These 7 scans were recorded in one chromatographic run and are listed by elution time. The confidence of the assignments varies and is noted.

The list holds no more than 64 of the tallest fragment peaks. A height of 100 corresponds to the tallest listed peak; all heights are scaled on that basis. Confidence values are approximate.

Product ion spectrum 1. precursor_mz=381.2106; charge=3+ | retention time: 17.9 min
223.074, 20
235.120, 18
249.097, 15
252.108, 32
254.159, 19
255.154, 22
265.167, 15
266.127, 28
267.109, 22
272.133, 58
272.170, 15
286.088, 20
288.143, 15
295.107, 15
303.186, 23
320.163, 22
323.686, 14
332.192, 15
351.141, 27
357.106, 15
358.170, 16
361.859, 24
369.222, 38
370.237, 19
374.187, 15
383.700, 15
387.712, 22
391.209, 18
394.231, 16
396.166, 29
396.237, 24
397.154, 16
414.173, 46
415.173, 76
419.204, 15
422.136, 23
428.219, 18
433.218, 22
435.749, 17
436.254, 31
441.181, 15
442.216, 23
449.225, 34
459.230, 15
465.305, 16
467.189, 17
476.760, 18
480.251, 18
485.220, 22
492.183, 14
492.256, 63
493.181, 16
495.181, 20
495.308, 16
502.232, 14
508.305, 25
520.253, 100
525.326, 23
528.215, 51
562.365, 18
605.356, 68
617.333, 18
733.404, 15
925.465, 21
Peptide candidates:
1. RDFTPRPPR: 99%
PTMs: none
Formula: C50H80N18O13
Error: -4.6 ppm
Interpreted peaks: 272.170 is y2, 369.222 is y3, 525.326 is y4, 435.749 is y7^2, 272.133 is b2, 419.204 is b3, 520.253 is b4, 254.159 is y2-18, 508.305 is y4-17, 605.356 is y5-17, 502.232 is b4-18, 391.209 is a3, 492.256 is a4

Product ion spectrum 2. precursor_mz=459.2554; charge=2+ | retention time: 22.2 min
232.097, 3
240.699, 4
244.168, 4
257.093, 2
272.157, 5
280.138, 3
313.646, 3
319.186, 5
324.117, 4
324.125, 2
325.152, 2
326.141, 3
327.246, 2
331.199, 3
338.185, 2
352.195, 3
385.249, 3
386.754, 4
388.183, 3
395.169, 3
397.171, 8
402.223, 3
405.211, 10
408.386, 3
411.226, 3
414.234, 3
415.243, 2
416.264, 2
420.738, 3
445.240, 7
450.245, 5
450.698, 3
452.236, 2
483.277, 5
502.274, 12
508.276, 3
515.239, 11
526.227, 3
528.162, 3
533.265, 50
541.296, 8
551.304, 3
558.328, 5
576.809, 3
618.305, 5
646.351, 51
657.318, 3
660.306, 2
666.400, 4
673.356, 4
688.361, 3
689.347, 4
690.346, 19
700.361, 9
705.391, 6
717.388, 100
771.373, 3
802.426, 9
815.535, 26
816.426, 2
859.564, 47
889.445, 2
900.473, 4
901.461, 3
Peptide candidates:
1. SLALQTER: 98%
PTMs: none
Formula: C38H68N12O14
Error: -1.7 ppm
Interpreted peaks: 405.211 is y3, 533.265 is y4, 646.351 is y5, 717.388 is y6, 272.157 is b3, 385.249 is b4, 388.183 is y3-17, 700.361 is y6-17, 244.168 is a3, 450.245 is p-18^2, 414.234 is int. ALQT

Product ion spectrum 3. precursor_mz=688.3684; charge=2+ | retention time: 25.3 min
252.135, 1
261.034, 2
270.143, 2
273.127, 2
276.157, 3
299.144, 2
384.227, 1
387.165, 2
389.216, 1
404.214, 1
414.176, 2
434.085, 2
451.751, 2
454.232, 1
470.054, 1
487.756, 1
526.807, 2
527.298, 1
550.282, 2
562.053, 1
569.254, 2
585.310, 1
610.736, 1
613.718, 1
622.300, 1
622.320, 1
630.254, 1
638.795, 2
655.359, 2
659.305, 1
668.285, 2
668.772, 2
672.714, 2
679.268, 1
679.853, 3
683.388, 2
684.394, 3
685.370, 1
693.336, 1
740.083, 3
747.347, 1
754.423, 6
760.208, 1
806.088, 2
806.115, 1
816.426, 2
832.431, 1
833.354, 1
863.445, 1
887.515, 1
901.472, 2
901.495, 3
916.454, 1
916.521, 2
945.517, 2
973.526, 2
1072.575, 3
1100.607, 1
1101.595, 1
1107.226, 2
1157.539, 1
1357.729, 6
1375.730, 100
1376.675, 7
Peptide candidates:
1. RLNEAVAFAQEK: 90%
PTMs: none
Formula: C60H98N18O19
Error: -2.4 ppm
Interpreted peaks: 276.157 is y2, 404.214 is y3, 622.320 is y5, 863.445 is y8, 683.388 is b6, 754.423 is b7, 901.495 is b8, 487.756 is y9-18^2, 679.853 is p-17^2, 1375.730 is p

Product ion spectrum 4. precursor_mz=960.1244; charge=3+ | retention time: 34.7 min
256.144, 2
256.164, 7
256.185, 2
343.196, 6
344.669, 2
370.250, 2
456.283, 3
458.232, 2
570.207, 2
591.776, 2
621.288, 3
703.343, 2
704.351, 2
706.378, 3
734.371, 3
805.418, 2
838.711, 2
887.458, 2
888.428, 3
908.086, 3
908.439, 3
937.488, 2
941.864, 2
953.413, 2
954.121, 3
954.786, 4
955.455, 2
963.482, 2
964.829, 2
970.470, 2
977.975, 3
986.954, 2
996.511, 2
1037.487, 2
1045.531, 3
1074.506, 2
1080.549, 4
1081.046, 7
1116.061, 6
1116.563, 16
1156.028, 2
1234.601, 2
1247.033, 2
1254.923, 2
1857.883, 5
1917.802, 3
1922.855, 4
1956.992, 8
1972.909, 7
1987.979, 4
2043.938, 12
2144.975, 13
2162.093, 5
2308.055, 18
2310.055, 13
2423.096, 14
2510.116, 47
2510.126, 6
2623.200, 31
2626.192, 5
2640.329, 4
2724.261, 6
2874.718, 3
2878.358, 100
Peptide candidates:
1. GVVISDYTADQELVAHGYAADDRDAAR: 90%
PTMs: none
Formula: C122H188N36O45
Error: -0.5 ppm
Interpreted peaks: 703.343 is y6, 1857.883 is y17, 1972.909 is y18, 986.954 is y18^2, 2043.938 is y19, 2144.975 is y20, 2308.055 is y21, 2423.096 is y22, 2510.116 is y23, 2623.200 is y24, 256.164 is b3, 456.283 is b5, 734.371 is b7, 1247.033 is y23-17^2, 706.378 is a7, 954.121 is p-18^3, 2878.358 is p

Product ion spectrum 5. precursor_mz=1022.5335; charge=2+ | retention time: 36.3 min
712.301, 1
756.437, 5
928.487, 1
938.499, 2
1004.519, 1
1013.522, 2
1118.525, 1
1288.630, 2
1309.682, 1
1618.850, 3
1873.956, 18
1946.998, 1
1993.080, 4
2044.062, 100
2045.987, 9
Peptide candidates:
1. VAPGTHTASFYGVPGSLNIR: 60%
Interpreted peaks: 756.437 is y7, 1309.682 is y12, 1618.850 is y15, 1873.956 is y18, 1288.630 is b13, 928.487 is y18-18^2, 1013.522 is p-18^2, 2044.062 is p

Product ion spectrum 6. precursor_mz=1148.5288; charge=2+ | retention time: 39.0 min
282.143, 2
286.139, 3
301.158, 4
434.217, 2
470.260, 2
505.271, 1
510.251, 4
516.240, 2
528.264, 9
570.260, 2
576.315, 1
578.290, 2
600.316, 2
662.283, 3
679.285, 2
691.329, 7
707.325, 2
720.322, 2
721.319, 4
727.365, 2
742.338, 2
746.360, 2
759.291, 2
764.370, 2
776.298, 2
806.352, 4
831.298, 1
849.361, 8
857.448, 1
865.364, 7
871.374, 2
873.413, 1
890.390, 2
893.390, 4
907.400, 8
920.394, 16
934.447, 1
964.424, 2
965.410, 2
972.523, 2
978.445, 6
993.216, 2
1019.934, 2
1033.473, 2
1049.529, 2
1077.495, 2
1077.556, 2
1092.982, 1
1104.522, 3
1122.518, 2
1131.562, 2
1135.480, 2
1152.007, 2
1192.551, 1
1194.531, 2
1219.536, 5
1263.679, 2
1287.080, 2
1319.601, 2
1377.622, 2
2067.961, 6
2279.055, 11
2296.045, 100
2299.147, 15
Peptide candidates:
1. IADLDYDTAVDALAENGDDTAK: 99%
PTMs: none
Formula: C96H150N24O41
Error: +1.7 ppm
Interpreted peaks: 434.217 is y4, 720.322 is y7, 849.361 is y8, 920.394 is y9, 1033.473 is y10, 1104.522 is y11, 1219.536 is y12, 528.264 is b5, 691.329 is b6, 806.352 is b7, 907.400 is b8, 978.445 is b9, 1077.495 is b10, 1192.551 is b11, 282.143 is b3-18, 510.251 is b5-18, 2296.045 is p, 286.139 is int. AVD

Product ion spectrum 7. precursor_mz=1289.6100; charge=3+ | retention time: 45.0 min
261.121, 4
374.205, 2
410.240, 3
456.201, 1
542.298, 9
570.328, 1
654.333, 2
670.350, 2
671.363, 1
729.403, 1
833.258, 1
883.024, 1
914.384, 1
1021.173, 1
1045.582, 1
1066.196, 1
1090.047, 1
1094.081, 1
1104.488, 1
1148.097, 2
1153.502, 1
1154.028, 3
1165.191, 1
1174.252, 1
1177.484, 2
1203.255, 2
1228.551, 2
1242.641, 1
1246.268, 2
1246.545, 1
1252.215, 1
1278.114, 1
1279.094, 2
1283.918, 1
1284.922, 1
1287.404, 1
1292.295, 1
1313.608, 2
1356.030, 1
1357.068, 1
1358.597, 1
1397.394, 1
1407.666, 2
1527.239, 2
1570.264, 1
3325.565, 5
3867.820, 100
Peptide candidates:
1. DKSLSAQC[+57.0215]EHSIGVTEDGYEVFTASPAGLFQPAIQGG: 60%
Interpreted peaks: 261.121 is y3, 374.205 is y4, 542.298 is y6, 670.350 is y7, 1242.641 is y13, 1153.502 is b21^2, 3325.565 is b31, 1283.918 is p-17^3

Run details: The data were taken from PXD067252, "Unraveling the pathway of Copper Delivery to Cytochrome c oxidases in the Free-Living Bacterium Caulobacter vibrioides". Sample: Caulobacter vibrioides NA1000. Sample conditions: strain: NA1000; material: whole cells. Digestion enzyme: trypsin. For these measurements the instrument was timsTOF Pro.